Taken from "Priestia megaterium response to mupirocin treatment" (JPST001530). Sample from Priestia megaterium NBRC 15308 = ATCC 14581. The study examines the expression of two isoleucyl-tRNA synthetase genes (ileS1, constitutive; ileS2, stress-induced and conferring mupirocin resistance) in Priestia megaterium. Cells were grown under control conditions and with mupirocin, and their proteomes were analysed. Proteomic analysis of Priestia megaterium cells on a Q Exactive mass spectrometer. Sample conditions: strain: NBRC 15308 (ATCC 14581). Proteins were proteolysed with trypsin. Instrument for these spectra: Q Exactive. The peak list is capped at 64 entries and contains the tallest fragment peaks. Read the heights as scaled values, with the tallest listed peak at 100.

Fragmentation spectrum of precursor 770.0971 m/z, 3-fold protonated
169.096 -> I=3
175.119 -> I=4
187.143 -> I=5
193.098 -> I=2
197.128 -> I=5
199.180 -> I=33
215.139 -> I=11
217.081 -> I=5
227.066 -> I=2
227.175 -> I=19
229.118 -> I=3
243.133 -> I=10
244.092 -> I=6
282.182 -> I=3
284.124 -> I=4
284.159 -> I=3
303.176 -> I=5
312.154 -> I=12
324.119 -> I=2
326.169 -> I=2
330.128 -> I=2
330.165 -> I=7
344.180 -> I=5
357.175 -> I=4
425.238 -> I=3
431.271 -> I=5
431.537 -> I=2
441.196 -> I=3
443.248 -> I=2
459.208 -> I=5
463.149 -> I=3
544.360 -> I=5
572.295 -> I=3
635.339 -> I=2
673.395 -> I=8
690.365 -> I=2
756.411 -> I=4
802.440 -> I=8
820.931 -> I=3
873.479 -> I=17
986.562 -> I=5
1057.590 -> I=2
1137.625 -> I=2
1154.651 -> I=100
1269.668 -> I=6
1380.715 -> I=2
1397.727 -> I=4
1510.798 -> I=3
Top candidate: IIIDTLEIQDPALAEEIKQR (prob. 99%)
Theoretical neutral mass: 2307.2686 Da
Error: +0.4 ppm
Explained intensity: 92%
Bond coverage: 14 of 19
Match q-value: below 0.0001
Protein: Flagellar motor switch protein FliG (fliG, A0A0B6AN87)
Location: 219-238
Neutral mass: 2307.269 Da
Order not fixed by the main ion series: I3-E7
Assigned peaks: 175.119 = y1, 303.176 = y2, 431.271 = y3, 544.360 = y4, 673.395 = y5, 802.440 = y6, 873.479 = y7, 986.562 = y8, 1057.590 = y9, 1269.668 = y11, 635.339 = y11^2, 1397.727 = y12, 1510.798 = y13, 227.175 = b2, 1154.651 = b10, 1380.715 = y12-NH3, 690.365 = y12-H2O^2, 1137.625 = b10-NH3, 199.180 = a2, 169.096 = internal-PA, 187.143 = internal-TL-CO, 197.128 = internal-TL-H2O, 215.139 = internal-TL, 217.081 = internal-DT, 229.118 = internal-ID, 243.133 = internal-LE, 244.092 = internal-QD, 282.182 = internal-PAL, 284.124 = internal-DPA, 312.154 = internal-IDT-H2O, 326.169 = internal-TLE-H2O, 330.128 = internal-AEE, 330.165 = internal-IDT, 344.180 = internal-TLE, 357.175 = internal-IQD, 443.248 = internal-IIDT, 459.208 = internal-DTLE